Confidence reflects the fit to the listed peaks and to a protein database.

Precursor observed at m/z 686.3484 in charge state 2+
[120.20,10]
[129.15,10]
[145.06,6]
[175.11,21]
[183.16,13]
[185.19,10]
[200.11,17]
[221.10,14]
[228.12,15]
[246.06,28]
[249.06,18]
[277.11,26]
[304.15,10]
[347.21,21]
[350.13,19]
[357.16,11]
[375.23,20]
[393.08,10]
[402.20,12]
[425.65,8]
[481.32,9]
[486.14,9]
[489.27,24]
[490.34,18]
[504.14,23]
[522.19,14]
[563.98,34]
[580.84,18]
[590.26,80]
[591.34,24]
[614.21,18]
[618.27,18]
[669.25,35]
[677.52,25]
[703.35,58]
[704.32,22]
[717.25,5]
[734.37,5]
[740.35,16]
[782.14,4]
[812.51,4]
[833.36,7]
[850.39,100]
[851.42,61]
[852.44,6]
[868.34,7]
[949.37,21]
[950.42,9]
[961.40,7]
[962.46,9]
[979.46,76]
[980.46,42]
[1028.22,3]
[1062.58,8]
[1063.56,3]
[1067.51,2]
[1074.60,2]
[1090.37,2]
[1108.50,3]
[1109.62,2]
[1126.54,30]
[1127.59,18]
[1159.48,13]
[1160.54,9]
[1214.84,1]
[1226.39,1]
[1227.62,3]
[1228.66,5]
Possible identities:
1. SGTFEFITGKER, very high, 99%
Modified residues: none | Calculated monoisotopic mass: 1370.6830 Da | Mass error: -0.6 ppm | Explained intensity: 69% | Cleavages seen: 9 of 11 | Protein match: MGC83495 protein (vwa5a.2.L, Q6IND5) | Location: 437-448 | Protein's organism: Xenopus laevis | Order taken from the database: S1-G2, G9-K10
Annotated peaks:
850.39 y7
590.26 y5
979.46 y8
851.42 y7 isotope
703.35 y6
980.46 y8 isotope
669.25 b6
563.98 y9++
1126.54 y9
246.06 b3
677.52 parent-H2O++
489.27 y4
591.34 y5 isotope
504.14 b5-H2O
704.32 y6 isotope
175.11 y1
375.23 b4-H2O
614.21 y10++
1127.59 y9 isotope
228.12 b3-H2O
522.19 b5
304.15 y2
393.08 b4
481.32 y8-H2O++
962.46 y8-NH3
425.65 y7++
961.40 y8-H2O
833.36 y7-NH3
145.06 b2
1108.50 y9-H2O
1227.62 y10

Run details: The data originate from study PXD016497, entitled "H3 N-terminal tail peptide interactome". The sample was taken from Xenopus laevis. Recorded for this sample: material: egg extract; extract: biotinylated H3.3 N-terminal tail peptide pull-down, streptavidin beads. The enzyme used for digestion was trypsin. Recorded with HCD fragmentation (instrument: Orbitrap Fusion). Low-resolution MS/MS; allow 0.5 m/z on fragment masses.